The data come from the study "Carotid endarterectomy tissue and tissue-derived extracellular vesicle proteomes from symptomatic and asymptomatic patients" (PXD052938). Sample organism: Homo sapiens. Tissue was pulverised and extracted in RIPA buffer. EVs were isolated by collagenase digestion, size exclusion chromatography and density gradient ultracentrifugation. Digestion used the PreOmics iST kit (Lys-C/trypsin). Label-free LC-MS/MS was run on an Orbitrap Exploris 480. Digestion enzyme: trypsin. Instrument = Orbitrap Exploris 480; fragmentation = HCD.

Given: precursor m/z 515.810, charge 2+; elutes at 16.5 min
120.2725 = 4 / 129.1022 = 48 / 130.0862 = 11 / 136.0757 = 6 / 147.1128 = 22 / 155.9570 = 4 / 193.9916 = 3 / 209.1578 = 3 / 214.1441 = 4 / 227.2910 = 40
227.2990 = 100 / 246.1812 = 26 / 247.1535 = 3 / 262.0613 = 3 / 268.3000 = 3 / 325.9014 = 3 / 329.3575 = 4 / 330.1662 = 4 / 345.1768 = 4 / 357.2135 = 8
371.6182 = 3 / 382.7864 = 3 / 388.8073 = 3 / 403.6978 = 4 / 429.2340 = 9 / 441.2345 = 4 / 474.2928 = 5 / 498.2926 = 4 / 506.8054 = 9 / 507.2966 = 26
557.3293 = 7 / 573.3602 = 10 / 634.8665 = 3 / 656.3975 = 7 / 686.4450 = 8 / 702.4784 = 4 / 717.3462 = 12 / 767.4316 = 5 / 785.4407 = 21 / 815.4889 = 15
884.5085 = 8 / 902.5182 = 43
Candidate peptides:
1) KSELVVEVK	99%
Modified residues: none | Theoretical neutral mass: 1029.6070 Da | Explained intensity: 58% | Cleavages seen: 8 of 8 | Species: Homo sapiens | Precursor neutral mass: 1029.605 Da
Peak identities: y1-H2O (129.1022), y1-NH3 (130.0862), y1 (147.1128), y2 (246.1812), int(SEL) (330.1662), b3 (345.1768), y3-H2O (357.2135), int(SELV) (429.2340), b4-NH3 (441.2345), y4 (474.2928), precursor-H2O^2 (506.8054), precursor-NH3^2 (507.2966), b5 (557.3293), y5 (573.3602), b6 (656.3975), y6 (686.4450), b7-H2O (767.4316), b7 (785.4407), y7 (815.4889), b8 (884.5085), y8 (902.5182)